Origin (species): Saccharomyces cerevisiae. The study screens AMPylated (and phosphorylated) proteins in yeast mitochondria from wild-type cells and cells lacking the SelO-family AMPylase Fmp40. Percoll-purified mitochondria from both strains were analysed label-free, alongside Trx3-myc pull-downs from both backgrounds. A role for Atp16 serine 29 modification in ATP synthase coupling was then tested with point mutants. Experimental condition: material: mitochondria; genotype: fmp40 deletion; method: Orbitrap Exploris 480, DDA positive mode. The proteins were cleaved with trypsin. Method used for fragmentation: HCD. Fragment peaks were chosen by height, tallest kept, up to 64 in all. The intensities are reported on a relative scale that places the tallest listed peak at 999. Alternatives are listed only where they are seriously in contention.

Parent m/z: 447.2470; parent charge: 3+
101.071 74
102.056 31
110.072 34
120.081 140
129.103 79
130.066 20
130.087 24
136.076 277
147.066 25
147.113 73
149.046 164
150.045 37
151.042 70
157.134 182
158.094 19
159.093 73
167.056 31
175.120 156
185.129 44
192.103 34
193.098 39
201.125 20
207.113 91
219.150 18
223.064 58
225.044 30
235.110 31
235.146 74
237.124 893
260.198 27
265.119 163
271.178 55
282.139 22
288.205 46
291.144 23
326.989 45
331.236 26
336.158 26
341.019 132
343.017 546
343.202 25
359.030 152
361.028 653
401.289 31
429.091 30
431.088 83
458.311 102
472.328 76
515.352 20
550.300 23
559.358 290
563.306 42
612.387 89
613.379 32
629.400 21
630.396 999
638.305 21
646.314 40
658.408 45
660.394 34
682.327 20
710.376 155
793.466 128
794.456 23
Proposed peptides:
  GRHETTWAILR - 90%
PTMs: none | Molecular formula: C59H94N20O16 | Theoretical neutral mass: 1338.7157 Da | Intensity explained: 9% | Bonds covered: 6 of 10 | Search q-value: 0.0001 | Protein: Mitochondrial Rho GTPase 1 (GEM1, P39722) | Protein positions: 288-298 | Organism: Saccharomyces cerevisiae | Neutral mass: 1338.719 Da | Residues the ladder does not order: G1-T5
Fragment ions:
* 102.056 = immonium E
* 110.072 = immonium H
* 158.094 = y1-NH3
* 159.093 = immonium W
* 175.120 = y1
* 271.178 = y2-NH3
* 282.139 = b5-H2O^2
* 288.205 = y2
* 291.144 = b5^2
* 401.289 = y3
* 472.328 = y4
* 658.408 = y5
* 682.327 = b6
Another precursor seems to contribute: TYATGILR (2+), giving b2 265.119, b3 336.158, y4 458.311, y5 559.358, y6 630.396, y7 793.466